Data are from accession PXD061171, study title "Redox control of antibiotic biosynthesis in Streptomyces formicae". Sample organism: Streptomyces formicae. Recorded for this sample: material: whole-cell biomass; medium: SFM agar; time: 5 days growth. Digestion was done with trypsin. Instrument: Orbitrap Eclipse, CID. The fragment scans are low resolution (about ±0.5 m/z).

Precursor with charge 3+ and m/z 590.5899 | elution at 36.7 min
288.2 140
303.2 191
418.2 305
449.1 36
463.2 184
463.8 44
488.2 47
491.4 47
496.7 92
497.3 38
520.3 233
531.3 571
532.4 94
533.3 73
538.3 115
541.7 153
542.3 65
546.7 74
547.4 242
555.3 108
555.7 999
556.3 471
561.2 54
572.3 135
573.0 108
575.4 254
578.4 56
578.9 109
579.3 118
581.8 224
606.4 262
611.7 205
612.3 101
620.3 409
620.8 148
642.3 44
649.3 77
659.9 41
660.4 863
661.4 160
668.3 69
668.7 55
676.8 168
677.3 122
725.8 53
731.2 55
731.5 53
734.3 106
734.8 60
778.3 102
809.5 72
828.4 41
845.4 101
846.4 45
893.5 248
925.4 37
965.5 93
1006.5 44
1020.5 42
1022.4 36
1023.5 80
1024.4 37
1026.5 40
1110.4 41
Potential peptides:
- YHNYAEM(+15.99)NAEIDQR [confident]
Elemental formula: C74H108N22O27S; Monoisotopic mass: 1768.7475 Da; Backbone bonds with an ion: 9 of 13
Annotated peaks: {"303.2": "y2", "418.2": "y3", "531.3": "y4", "660.4": "y5", "731.5": "y6", "845.4": "y7", "496.7": "y8 2+", "578.4": "b4", "649.3": "b5", "778.3": "b6", "925.4": "b7", "463.2": "b7 2+", "520.3": "b8 2+", "1110.4": "b9", "555.7": "b9 2+", "620.3": "b10 2+", "676.8": "b11 2+", "734.3": "b12 2+", "642.3": "y5-H2O", "828.4": "y7-NH3", "532.4": "y4 13C", "661.4": "y5 13C", "846.4": "y7 13C"}